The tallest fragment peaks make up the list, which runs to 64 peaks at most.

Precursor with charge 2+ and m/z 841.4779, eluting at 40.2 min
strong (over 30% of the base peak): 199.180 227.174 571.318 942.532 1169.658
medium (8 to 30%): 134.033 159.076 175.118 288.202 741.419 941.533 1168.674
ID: ILSAEGGLSIAVPGELR (prob. 90%)
Chemical formula: C74H128N20O24
Calculated monoisotopic mass: 1680.9410 Da
Cleavages seen: 7 of 16
Measured neutral mass: 1680.941 Da
Order not fixed by the main ion series: S3-E5, G7-L8, S9-I10, A11-E15
Ions assigned: 571.32: b(6); 227.17: b(2); 199.18: a(2); 741.42: b(8); 941.53: b(10); 1168.67: y(12); 288.20: y(2); 175.12: y(1); 159.08: int. SA

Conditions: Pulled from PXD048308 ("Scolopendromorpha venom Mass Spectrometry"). Conditions of this sample: organism: Hemiscolopendra marginata; material: whole venom; extract: tryptic digest with spiked E. coli protein standards. The peptides come from proteins digested with trypsin. The measurements were made on Q Exactive HF.